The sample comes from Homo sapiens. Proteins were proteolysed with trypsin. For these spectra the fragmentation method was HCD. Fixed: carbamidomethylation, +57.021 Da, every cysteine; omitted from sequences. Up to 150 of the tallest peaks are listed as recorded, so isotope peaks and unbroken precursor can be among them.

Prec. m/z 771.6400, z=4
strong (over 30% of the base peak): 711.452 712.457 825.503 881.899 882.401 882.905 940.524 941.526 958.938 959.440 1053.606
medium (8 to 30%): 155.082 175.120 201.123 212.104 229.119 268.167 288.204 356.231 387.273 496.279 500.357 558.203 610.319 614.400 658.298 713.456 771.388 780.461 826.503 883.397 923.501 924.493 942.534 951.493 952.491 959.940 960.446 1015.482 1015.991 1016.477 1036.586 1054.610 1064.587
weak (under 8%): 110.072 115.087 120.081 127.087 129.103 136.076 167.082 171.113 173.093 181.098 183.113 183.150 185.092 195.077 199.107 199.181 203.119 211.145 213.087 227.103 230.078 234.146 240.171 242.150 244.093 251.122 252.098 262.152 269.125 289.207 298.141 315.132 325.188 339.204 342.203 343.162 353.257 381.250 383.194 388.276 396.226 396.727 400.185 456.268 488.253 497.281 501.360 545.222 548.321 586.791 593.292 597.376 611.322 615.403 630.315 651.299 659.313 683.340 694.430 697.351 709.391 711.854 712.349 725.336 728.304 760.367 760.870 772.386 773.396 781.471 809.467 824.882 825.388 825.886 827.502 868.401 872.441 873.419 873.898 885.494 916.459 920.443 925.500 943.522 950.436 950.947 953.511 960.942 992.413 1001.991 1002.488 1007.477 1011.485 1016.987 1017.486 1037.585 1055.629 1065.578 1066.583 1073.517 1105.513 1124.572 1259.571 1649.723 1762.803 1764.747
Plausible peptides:
* FMEHIITYHEFAENPGLIDNPNLVIR isolated at M+1 90%
Elemental formula: C141H212N36O40S; Monoisotopic mass: 3081.5382 Da; Matched intensity: 76%; Bonds covered: 18 of 25; Taxon: Homo sapiens; Observed mass: 3082.531 Da (M+1 peak); Residues the ladder does not order: F1-H4, I6-T7, Y8-H9, F11-A12, P15-G16
Peak annotations: immonium H at 110.072, immonium F at 120.081, internal PG-CO at 127.087, immonium Y at 136.076, internal PG at 155.082, internal GL at 171.113, y1 at 175.120, internal ID-CO at 201.123, internal NP at 212.104, internal ID at 229.119, internal DN at 230.078, internal EN at 244.093, a2 at 251.122, internal PGL at 268.167, internal NPG at 269.125, y2 at 288.204, y2 isotope at 289.207, internal AEN at 315.132, internal PNL at 325.188, internal LID at 342.203, internal IDN at 343.162, y6++ at 356.231, internal PGLI at 381.250, y3 at 387.273, y3 isotope at 388.276, internal PGLID at 496.279, internal PGLID isotope at 497.281, y4 at 500.357, y4 isotope at 501.360, b4 at 545.222, b9++ at 586.791, y5-NH3 at 597.376, internal PGLIDN at 610.319, internal PGLIDN isotope at 611.322, y5 at 614.400, y5 isotope at 615.403, b10++ at 651.299, b5 at 658.298, y6-NH3 at 694.430, y13-NH3++ at 709.391, y6 at 711.452, y6 isotope at 712.457, y6 2nd isotope at 713.456, b12++ at 760.367, b12++ isotope at 760.870, b13++ at 824.882, b13++ isotope at 825.388, y7 at 825.503, b13++ 2nd isotope at 825.886, y7 isotope at 826.503, y7 2nd isotope at 827.502, b7 at 872.441, b14++ at 881.899, b14++ isotope at 882.401, b14++ 2nd isotope at 882.905, y8-NH3 at 923.501, y8 at 940.524, y8 isotope at 941.526, y8 2nd isotope at 942.534, b16-NH3++ at 950.436, b16++ at 958.938, b16++ isotope at 959.440, b16++ 2nd isotope at 959.940, b16++ 3rd isotope at 960.446, b17++ at 1015.482, b17++ isotope at 1015.991, y9-NH3 at 1036.586, y9-NH3 isotope at 1037.585, y9 at 1053.606, y9 isotope at 1054.610, b14 at 1762.803